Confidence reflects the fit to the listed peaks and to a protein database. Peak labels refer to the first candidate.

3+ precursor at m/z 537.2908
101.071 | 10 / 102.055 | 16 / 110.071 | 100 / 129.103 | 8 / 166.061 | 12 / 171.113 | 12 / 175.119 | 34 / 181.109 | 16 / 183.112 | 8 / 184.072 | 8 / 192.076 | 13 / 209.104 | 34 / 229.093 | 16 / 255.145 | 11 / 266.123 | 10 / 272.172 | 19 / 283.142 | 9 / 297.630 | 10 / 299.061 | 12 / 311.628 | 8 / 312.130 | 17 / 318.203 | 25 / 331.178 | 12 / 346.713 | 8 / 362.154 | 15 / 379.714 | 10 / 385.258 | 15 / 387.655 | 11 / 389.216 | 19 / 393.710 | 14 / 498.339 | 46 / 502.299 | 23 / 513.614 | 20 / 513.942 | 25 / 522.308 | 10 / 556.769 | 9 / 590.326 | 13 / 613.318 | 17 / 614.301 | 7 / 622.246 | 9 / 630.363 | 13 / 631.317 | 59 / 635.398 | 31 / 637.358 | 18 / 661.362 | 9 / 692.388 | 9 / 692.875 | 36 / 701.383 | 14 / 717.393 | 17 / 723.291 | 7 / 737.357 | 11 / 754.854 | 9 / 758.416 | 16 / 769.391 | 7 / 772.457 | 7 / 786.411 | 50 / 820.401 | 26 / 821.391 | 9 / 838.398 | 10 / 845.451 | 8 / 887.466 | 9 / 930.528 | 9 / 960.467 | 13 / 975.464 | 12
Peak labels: 175.119 = y1, 272.172 = y2, 385.258 = y3, 498.339 = y4, 635.398 = y5, 318.203 = y5²⁺, 772.457 = y6, 637.358 = y10²⁺, 701.383 = y11²⁺, 513.614 = y12³⁺, 209.104 = b2, 737.357 = b6, 838.398 = b7, 975.464 = b8, 556.769 = b9²⁺, 255.145 = y2-NH3, 692.875 = y11-NH3²⁺, 820.401 = b7-H2O, 181.109 = a2, 266.123 = internal-HQ, 101.071 = Q immonium, 110.071 = H immonium
Peptide: AHQTE(cam)LTHHLLPR 30%; else AHQTELTH(cam)HLLPR 20%
The peaks do not settle the modification site.
Observed mass: 1608.851 Da

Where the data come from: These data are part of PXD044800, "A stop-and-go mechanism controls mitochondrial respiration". The sample material stems from Saccharomyces cerevisiae. Conditions of this sample: material: mitochondria. Proteins were digested with trypsin. MS used: Orbitrap Exploris 480.